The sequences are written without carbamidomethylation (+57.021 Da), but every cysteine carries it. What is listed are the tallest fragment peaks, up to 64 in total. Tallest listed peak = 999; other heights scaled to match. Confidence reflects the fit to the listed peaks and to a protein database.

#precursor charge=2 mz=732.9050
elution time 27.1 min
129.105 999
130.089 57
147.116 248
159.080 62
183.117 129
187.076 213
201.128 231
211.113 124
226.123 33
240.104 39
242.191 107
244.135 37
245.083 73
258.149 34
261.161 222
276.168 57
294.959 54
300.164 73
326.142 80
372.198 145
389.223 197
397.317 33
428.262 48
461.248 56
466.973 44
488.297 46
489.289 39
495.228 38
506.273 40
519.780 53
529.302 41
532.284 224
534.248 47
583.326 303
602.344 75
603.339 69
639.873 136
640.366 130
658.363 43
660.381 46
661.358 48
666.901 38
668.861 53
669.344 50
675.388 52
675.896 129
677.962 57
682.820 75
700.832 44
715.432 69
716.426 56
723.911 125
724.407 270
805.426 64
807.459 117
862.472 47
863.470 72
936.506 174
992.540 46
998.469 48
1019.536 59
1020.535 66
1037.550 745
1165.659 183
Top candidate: DALKTEFKAN[+0.9840]AKK
P(correct): 0.99
Mods: deamidation on N10; Monoisotopic mass: 1463.7984 Da; Explained intensity: 31%; Protein: ATP synthase subunit epsilon-like protein, mitochondrial (ATP5F1EP2, Q5VTU8); Location: 25-37; Taxon: Homo sapiens; Measured neutral mass: 1463.795 Da; Residues the ladder does not order: F7-K13
Matched peaks:
129.105 999 ?
130.089 57 ?
147.116 248 ?
159.080 62 ?
183.117 129 ?
187.076 213 ?
201.128 231 ?
211.113 124 ?
226.123 33 ?
240.104 39 ?
242.191 107 ?
244.135 37 ?
245.083 73 ?
258.149 34 ?
261.161 222 ?
276.168 57 ?
294.959 54 ?
300.164 73 ?
326.142 80 ?
372.198 145 ?
389.223 197 ?
397.317 33 ?
428.262 48 ?
461.248 56 ?
466.973 44 ?
488.297 46 ?
489.289 39 ?
495.228 38 ?
506.273 40 ?
519.780 53 ?
529.302 41 b5
532.284 224 ?
534.248 47 ?
583.326 303 y10 2+
602.344 75 ?
603.339 69 ?
639.873 136 y11 2+
640.366 130 ?
658.363 43 ?
660.381 46 ?
661.358 48 ?
666.901 38 ?
668.861 53 ?
669.344 50 ?
675.388 52 y12 2+
675.896 129 ?
677.962 57 ?
682.820 75 ?
700.832 44 ?
715.432 69 ?
716.426 56 ?
723.911 125 precursor-H2O 2+
724.407 270 precursor-NH3 2+
805.426 64 ?
807.459 117 y7
862.472 47 ?
863.470 72 ?
936.506 174 y8
992.540 46 ?
998.469 48 ?
1019.536 59 y9-H2O
1020.535 66 y9-NH3
1037.550 745 y9
1165.659 183 y10

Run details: Sample: Homo sapiens. Digest: trypsin. These are HCD spectra.